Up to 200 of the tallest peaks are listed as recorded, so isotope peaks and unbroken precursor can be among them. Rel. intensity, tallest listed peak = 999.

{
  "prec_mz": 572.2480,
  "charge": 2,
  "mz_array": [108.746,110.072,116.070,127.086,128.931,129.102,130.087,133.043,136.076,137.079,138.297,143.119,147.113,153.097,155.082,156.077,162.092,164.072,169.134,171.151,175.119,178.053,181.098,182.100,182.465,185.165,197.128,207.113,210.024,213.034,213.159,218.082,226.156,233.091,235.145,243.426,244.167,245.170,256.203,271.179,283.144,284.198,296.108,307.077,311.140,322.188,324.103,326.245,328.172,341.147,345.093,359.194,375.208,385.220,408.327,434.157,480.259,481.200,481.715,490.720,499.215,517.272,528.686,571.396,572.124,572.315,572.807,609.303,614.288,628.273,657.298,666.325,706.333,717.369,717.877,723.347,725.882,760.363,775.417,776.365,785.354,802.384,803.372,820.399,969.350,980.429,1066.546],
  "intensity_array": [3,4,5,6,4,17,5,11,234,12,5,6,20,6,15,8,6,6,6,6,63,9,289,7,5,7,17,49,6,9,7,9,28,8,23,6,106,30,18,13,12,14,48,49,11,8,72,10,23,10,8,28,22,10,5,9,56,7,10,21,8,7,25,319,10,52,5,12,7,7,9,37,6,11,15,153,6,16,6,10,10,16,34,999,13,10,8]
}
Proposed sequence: YC(+57.02)PGGEGTFR
Reliability: 99%
Modified residues: carbamidomethylation on C2 | Elemental formula: C49H70N14O16S | Calculated mass: 1142.4815 Da | Precursor mass error: -0.0 ppm | Share of listed intensity explained: 55% | Bonds covered: 8 of 9 | Species: Mus musculus | Measured neutral mass: 1142.481 Da | Order not fixed by the main ion series: G7-T8
Fragment matches:
* 175.119 = y1
* 322.188 = y2
* 480.259 = y4
* 609.303 = y5
* 666.325 = y6
* 723.347 = y7
* 820.399 = y8
* 980.429 = y9
* 490.720 = y9^2
* 324.103 = b2
* 802.384 = y8-H2O
* 803.372 = y8-NH3
* 481.715 = y9-H2O^2
* 296.108 = a2
* 127.086 = int PG-CO
* 155.082 = int PG
* 341.147 = int PGGE
* 499.215 = int PGGEGT
* 133.043 = immonium C(cam)
* 136.076 = immonium Y
* 137.079 = immonium Y isotope

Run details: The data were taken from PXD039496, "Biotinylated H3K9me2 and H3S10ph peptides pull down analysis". The biological material was derived from Mus musculus. Sample conditions: strain: EGFP-SSC cell line; material: spermatogonial stem cell lysate; treatment: H3K9me2 peptide bait; time: 48 h differentiation co-culture; extract: biotin-streptavidin peptide pull-down, on-bead digest. Digestion enzyme: trypsin. The data come from Orbitrap Fusion Lumos. Fragment peaks have been charge-reduced to 1+ wherever their charge could be determined.